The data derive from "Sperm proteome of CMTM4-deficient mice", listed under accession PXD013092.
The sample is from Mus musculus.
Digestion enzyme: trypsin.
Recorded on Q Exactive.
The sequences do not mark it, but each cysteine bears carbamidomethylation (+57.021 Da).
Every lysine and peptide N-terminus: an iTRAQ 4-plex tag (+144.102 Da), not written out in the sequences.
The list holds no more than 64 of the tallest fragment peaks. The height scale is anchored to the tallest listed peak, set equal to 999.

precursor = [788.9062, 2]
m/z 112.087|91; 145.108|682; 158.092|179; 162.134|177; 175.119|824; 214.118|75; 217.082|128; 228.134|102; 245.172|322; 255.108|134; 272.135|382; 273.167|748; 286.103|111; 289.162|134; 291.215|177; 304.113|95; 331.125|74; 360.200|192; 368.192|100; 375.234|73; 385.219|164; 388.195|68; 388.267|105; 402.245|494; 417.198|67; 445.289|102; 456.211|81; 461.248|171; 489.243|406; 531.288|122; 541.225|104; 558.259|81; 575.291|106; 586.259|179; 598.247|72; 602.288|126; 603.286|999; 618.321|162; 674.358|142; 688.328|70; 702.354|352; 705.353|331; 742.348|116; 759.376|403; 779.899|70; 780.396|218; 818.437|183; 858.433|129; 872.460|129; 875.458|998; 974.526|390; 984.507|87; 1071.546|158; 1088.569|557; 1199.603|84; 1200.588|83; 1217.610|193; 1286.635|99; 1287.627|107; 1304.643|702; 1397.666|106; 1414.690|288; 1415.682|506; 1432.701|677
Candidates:
- QSENVGLSSELNR (0.99)
Mods: only the fixed ones; Error: +0.3 ppm; Cleavages seen: 12 of 12; From protein: Testis-specific serine/threonine-protein kinase 1 (Tssk1b, Q61241)
Peak labels: 112.087 -> imm R-17, 145.108 -> tag ion, 158.092 -> y1-17, 175.119 -> y1, 214.118 -> internal NV, 217.082 -> internal SE, 228.134 -> internal LN, 245.172 -> a1, 272.135 -> y2-17, 273.167 -> b1, 286.103 -> internal SSE-18, 289.162 -> y2, 304.113 -> internal SSE, 331.125 -> internal SEN, 360.200 -> b2, 385.219 -> y3-17, 402.245 -> y3, 417.198 -> internal LSSE, 461.248 -> a3, 489.243 -> b3, 531.288 -> y4, 575.291 -> a4, 586.259 -> b4-17, 603.286 -> b4, 618.321 -> y5, 674.358 -> a5, 688.328 -> y6-17, 702.354 -> b5, 705.353 -> y6, 742.348 -> b6-17, 759.376 -> b6, 779.899 -> p-18(2+), 780.396 -> p-17(2+), 818.437 -> y7, 858.433 -> y8-17, 872.460 -> b7, 875.458 -> y8, 974.526 -> y9, 1071.546 -> y10-17, 1088.569 -> y10, 1199.603 -> y11-18, 1200.588 -> y11-17, 1217.610 -> y11, 1286.635 -> y12-18, 1287.627 -> y12-17, 1304.643 -> y12